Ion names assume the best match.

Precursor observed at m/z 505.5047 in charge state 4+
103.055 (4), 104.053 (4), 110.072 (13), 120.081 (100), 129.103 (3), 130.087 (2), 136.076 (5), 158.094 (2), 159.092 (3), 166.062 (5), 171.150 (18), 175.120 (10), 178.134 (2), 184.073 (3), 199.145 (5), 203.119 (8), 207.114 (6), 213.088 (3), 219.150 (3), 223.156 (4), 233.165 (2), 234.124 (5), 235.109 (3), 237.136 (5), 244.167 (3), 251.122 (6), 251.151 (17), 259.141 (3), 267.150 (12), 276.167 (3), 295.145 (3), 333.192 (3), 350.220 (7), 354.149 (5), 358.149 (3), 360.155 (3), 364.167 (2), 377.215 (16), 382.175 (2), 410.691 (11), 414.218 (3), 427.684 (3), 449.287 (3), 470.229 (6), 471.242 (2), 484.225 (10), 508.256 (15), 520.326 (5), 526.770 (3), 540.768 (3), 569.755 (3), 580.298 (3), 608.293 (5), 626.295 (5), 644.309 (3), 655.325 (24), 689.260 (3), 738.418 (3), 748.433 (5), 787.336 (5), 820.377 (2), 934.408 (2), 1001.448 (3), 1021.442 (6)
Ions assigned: 175.120: y1 +R, 276.167: y2 +T, 377.215: y3 +T, 508.256: y4 +M, 655.325: y5 +F, 251.151: b2 +LH, 414.218: b3 +Y, 608.293: b5 +GH, 820.377: b7 +PD, 410.691: b7++, 484.225: b8++ +F, 540.768: b9++ +L, 626.295: b11++ +NG, 158.094: y1-NH3, 259.141: y2-NH3, 223.156: a2, 580.298: a5, 213.088: internal PD, 358.149: internal HYG, 360.155: internal PDF, 644.309: internal PDFLNG, 104.053: immonium M, 110.072: immonium H, 120.081: immonium F, 136.076: immonium Y
Possible peptides:
#1 LHYGHPDFLNGIFMTTR (almost certain)
PTMs: none | Calculated monoisotopic mass: 2017.9833 Da | Mass error: +3.2 ppm | Explained intensity: 61% | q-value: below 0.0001 | Protein match: 1,3-beta-glucan synthase (do, Q7S0A7) | Location: 1242-1258 | Observed mass: 2017.990 Da

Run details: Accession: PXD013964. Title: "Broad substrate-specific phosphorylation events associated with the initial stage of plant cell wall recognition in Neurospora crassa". Sample from Neurospora crassa. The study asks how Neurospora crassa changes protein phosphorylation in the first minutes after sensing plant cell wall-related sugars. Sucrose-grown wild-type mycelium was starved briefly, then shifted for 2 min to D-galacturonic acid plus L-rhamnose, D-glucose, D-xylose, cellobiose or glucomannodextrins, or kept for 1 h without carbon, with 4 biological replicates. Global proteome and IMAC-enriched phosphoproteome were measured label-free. Enzymatic digestion was performed using trypsin. Instrument: Q Exactive.